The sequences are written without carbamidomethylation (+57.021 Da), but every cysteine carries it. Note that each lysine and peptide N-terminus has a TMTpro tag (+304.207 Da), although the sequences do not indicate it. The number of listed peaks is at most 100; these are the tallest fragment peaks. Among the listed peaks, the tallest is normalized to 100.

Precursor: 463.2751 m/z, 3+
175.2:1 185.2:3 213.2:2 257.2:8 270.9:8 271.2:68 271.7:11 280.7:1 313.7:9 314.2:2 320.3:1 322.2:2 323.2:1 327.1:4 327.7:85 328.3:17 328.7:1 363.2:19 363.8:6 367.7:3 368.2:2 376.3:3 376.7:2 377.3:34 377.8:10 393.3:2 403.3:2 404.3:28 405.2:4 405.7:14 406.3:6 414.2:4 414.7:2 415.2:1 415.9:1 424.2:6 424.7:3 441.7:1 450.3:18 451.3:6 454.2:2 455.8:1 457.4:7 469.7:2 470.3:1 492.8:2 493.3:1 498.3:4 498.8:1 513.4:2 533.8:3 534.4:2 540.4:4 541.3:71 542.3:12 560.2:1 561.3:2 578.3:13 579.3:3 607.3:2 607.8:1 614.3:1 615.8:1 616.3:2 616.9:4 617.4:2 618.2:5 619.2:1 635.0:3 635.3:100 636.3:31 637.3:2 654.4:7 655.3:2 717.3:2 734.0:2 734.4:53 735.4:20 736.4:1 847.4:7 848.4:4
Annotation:
m/z 322.2: y2 +FR
m/z 393.3: y3 +A
m/z 450.3: y4 +G
m/z 578.3: y5 +Q
m/z 635.3: y6 +G
m/z 734.4: y7 +V
m/z 367.7: y7++
m/z 847.4: y8 +L
m/z 424.2: y8++
m/z 492.8: y9++ +H
m/z 404.3: b1 +V
m/z 541.3: b2 +H
m/z 271.2: b2++
m/z 654.4: b3 +L
m/z 327.7: b3++
m/z 377.3: b4++ +V
m/z 405.7: b5++ +G
m/z 498.3: b7++ +QG
m/z 533.8: b8++ +A
m/z 513.4: a2
m/z 405.2: b1 M+1
m/z 451.3: y4 M+1
m/z 542.3: b2 M+1
m/z 579.3: y5 M+1
m/z 636.3: y6 M+1
m/z 655.3: b3 M+1
m/z 735.4: y7 M+1
m/z 848.4: y8 M+1
Best match: VHLVGQGAFR - 99%
Modifications: only the fixed ones
Precursor mass error: -1.6 ppm
Backbone bonds with an ion: 8 of 9

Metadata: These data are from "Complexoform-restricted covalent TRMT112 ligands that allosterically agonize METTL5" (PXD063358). Sample source (organism): Homo sapiens. Sample details: strain: Ramos; material: cells; extract: streptavidin enrichment of probe-labelled proteins (protein-directed ABPP); method: TMT multiplex, MS3, Orbitrap; multiplexed conditions: DMSO or competitors FWG-1A, FWG-1B, FWG-2A, FWG-2B (50 µM, 3 h) followed by alkyne probes FWG-3A, FWG-3B, FWG-4A, FWG-4B (10 µM, 1 h); fraction: 10. Digestion protease: trypsin. Fragmentation type: CID. The fragment scans are low resolution (about ±0.5 m/z).